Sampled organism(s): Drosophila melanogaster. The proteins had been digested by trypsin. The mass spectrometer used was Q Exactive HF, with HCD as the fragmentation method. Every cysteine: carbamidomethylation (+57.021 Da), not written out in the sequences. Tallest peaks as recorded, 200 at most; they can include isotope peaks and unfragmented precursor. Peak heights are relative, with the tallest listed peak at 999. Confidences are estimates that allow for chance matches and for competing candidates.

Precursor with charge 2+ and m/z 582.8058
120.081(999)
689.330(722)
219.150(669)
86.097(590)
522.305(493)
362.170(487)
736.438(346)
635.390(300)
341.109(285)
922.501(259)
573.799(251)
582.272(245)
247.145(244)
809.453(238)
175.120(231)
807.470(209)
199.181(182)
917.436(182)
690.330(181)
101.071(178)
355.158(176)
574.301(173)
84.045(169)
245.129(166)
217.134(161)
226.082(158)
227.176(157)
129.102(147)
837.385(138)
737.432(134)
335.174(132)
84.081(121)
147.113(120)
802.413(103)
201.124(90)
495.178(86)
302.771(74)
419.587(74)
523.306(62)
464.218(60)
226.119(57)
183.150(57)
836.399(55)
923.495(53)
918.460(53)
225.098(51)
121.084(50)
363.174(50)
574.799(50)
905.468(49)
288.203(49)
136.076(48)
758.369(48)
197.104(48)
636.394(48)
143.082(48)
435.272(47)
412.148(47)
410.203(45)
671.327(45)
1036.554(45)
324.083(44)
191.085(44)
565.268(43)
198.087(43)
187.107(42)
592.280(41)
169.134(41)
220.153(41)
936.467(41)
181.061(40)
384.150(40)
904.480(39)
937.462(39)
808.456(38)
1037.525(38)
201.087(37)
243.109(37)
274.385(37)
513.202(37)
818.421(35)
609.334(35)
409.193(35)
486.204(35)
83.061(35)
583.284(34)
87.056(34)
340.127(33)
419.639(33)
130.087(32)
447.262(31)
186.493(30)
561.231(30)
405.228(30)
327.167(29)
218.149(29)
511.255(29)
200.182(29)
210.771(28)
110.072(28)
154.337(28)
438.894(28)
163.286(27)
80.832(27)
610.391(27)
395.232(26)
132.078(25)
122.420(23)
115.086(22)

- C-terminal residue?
  Arginine (R)

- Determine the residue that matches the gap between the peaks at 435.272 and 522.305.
  The gap comes to 87.033. The residue that fits is serine (S), residue mass 87.032.

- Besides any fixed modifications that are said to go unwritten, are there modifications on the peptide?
  No, none to report.

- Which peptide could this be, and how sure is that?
  QNDATISFLR, probability 0.99

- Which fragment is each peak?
  175.120: y1, 288.203: y2, 435.272: y3, 522.305: y4, 635.390: y5, 736.438: y6, 807.470: y7, 922.501: y8, 1036.554: y9, 243.109: b2, 395.232: y7-H2O²⁺, 905.468: y8-NH3, 225.098: b2-H2O, 226.082: b2-NH3, 340.127: b3-H2O, 341.109: b3-NH3, 412.148: b4-NH3, 101.071: a1, 573.799: p-H2O²⁺, 201.124: int IS, 84.045: Imm-Q-NH3, 86.097: Imm-L/I, 87.056: Imm-N, 120.081: Imm-F, 121.084: Imm-F 13C, 523.306: y4 13C, 574.301: p-H2O²⁺ 13C, 574.799: p-H2O²⁺ 13C2, 636.394: y5 13C
Probable co-eluting peptide: FVDLPGAEMGK (2+), giving 147.113: y1, 247.145: b2, 335.174: y3, 362.170: b3, 464.218: y4, 592.280: y6, 689.330: y7, 802.413: y8, 917.436: y9